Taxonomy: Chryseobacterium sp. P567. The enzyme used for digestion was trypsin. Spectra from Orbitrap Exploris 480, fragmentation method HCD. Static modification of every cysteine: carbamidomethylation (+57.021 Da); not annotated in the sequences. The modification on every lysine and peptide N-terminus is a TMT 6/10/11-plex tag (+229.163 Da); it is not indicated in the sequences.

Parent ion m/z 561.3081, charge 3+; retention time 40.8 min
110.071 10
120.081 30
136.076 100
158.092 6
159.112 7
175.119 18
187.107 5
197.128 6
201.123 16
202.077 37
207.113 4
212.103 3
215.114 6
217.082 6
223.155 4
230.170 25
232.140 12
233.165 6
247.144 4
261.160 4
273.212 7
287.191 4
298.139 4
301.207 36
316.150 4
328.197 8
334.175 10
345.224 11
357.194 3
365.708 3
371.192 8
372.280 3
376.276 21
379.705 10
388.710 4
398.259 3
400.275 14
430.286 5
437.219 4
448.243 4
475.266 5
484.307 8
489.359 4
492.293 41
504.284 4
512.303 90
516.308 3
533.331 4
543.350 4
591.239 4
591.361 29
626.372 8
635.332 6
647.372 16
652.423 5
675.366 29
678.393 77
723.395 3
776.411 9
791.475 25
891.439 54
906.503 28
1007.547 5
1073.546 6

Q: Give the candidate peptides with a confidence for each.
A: APNYTDISVFLGR (99%)

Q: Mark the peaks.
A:
175.119 y(1)
232.140 y(2)
345.224 y(3)
492.293 y(4)
591.361 y(5)
678.393 y(6)
791.475 y(7)
906.503 y(8)
1007.547 y(9)
504.284 y(9)^2
301.207 b(1)
398.259 b(2)
512.303 b(3)
675.366 b(4)
776.411 b(5)
891.439 b(6)
158.092 y(1)-NH3
215.114 y(2)-NH3
328.197 y(3)-NH3
475.266 y(4)-NH3
1073.546 b(8)-H2O
273.212 a(1)
484.307 a(3)
647.372 a(4)
159.112 SV-CO internal
187.107 SV internal
201.123 IS internal
212.103 PN internal
217.082 TD internal
233.165 FL-CO internal
247.144 VF internal
261.160 FL internal
298.139 DIS-H2O internal
316.150 DIS internal
334.175 SVF internal
591.239 PNYTD internal
120.081 F immonium
136.076 Y immonium
230.170 intact tag

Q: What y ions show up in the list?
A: y1, y2, y3, y4, y5, y6, y7, y8 and y9.

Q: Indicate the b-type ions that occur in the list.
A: b1, b2, b3, b4, b5 and b6.